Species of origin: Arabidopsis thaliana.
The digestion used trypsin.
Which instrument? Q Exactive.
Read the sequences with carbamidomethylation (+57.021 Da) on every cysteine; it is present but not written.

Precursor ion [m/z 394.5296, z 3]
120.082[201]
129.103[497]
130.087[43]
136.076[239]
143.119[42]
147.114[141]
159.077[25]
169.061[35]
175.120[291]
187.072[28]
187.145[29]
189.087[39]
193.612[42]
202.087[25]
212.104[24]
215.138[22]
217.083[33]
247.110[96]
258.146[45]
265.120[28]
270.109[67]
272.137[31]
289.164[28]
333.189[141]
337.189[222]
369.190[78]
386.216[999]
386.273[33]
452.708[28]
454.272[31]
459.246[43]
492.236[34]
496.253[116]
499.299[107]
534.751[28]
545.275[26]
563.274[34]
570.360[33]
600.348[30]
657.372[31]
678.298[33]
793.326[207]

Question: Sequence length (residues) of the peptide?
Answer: Peptide length = 10 residues.

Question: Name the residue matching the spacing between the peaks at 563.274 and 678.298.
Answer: The gap is 115.024, which matches aspartate (D), residue mass 115.027.

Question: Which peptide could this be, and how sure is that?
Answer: IFKDDASEEK
Match confidence: 99%
Lower-ranked matches: none found

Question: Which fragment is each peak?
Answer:
147.114: y1
492.236: y4
563.274: y5
678.298: y6
793.326: y7
534.751: y9^2
129.103: y1-H2O
130.087: y1-NH3
258.146: y2-H2O
452.708: y8-NH3^2
120.082: immonium F

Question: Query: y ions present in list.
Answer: y1, y4, y5, y6, y7 and y9.

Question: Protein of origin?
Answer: T-complex protein 1 subunit beta (CCT2, Q940P8), residues 6 to 15.